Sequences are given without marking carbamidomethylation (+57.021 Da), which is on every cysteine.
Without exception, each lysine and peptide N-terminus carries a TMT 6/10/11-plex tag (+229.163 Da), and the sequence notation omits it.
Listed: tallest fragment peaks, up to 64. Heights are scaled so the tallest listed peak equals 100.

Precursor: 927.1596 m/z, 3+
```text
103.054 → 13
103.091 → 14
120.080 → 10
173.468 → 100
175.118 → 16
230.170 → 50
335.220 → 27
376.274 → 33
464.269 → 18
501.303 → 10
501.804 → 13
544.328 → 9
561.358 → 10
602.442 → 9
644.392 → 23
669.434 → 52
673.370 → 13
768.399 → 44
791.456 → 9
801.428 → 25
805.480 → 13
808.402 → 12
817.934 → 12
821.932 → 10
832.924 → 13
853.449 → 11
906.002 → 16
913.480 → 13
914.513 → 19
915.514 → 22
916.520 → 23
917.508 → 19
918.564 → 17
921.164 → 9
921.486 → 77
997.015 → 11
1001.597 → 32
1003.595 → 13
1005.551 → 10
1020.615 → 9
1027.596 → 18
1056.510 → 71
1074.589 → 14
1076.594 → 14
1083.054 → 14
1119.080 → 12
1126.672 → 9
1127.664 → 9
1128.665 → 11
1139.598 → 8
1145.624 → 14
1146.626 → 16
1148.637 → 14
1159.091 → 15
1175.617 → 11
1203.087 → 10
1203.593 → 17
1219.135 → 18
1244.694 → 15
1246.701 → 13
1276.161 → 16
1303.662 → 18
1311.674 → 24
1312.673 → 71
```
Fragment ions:
- 175.118: y1+
- 916.520: y9+
- 1074.589: y11+
- 1145.624: y12+
- 1244.694: y13+
- 544.328: b3+
- 673.370: b4+
- 801.428: b5+
- 914.513: b6+
- 1027.596: b7+
- 1126.672: b8+
- 921.164: precursor-H2O+++
- 921.486: precursor-NH3+++
- 230.170: intact tag
- 915.514: b6+ 13C
- 1146.626: y12+ 13C
Leading candidate: NSLEQLIVASNDVAASTAQLVAASR with a sodium ion in place of a proton (+21.982 Da) (unlocalised)
Confidence: 0.40
Other possibilities: other (confidence 0.60)
Neutral mass: 2778.457 Da

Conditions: The sample analysed here came from Thermochaetoides thermophila. Sample conditions: strain: CGMCC 3.17990; material: mycelium; medium: CCM medium; time: 3 days growth; temperature: 30, 50 and 55 °C mixed in one TMT set; fraction: 4. The peptides come from proteins digested with trypsin. Peptides were fragmented with HCD and the spectra were recorded on Q Exactive Plus.